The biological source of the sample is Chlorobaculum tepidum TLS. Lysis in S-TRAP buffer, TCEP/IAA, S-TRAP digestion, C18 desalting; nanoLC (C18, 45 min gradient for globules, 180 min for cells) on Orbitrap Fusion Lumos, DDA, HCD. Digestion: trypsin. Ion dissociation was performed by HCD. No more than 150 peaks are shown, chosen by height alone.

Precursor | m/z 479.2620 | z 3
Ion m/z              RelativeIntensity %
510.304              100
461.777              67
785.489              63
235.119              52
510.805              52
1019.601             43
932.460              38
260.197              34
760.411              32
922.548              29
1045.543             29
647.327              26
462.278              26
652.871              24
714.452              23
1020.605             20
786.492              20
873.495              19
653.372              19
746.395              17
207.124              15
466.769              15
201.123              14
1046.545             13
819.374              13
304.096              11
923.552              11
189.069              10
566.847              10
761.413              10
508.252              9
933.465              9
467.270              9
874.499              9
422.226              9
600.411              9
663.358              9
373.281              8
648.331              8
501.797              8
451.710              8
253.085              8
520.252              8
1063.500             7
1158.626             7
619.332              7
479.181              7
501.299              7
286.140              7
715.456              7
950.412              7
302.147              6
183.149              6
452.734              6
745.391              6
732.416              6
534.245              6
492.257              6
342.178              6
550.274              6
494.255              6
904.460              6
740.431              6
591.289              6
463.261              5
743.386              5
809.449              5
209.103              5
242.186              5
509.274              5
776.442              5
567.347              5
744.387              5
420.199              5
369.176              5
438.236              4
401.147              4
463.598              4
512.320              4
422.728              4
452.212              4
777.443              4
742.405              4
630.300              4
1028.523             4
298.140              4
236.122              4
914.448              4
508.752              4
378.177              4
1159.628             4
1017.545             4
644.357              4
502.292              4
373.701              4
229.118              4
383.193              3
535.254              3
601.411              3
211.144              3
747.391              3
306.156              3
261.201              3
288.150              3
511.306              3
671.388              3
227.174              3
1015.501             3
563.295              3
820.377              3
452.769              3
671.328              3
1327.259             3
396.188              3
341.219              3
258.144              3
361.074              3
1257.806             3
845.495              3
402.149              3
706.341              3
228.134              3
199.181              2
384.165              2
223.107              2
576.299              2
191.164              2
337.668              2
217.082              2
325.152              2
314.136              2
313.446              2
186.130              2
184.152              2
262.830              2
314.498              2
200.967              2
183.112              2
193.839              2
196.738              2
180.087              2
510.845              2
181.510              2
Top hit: MGDIPHANGGLLLK, 99%
Modifications: none
Theoretical neutral mass: 1434.7653 Da
Matched intensity: 56%
Bonds covered: 11 of 13
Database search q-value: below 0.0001
Residues the ladder does not order: L13-K14
Interpreted peaks: int. IP-CO (183.149) | int. IP-CO iso1 (184.152) | b2 (189.069) | int. LL-CO (199.181) | int. DI-CO (201.123) | int. PH-CO (207.124) | int. HA (209.103) | int. IP (211.144) | int. LL (227.174) | int. GGL (228.134) | int. DI (229.118) | int. PH (235.119) | int. PH iso1 (236.122) | y2-H2O (242.186) | y2 (260.197) | y2 iso1 (261.201) | int. GDI (286.140) | b3 (304.096) | int. PHA (306.156) | int. GGLL (341.219) | int. NGGL (342.178) | y3 (373.281) | int. GDIP (383.193) | int. PHAN (420.199) | y9^2 (461.777) | y9^2 iso1 (462.278) | y10^2 (510.304) | y10^2 iso1 (510.805) | y10^2 iso2 (511.306) | int. PHANGG (534.245) | y11^2 (566.847) | y11^2 iso1 (567.347) | y6 (600.411) | y6 iso1 (601.411) | y13-NH3^2 (644.357) | y13^2 (652.871) | y13^2 iso1 (653.372) | y7 (714.452) | y7 iso1 (715.456) | y8 (785.489) | y8 iso1 (786.492) | y9 (922.548) | y9 iso1 (923.552) | b10 (950.412) | y10 (1019.601) | y10 iso1 (1020.605) | b11 (1063.500)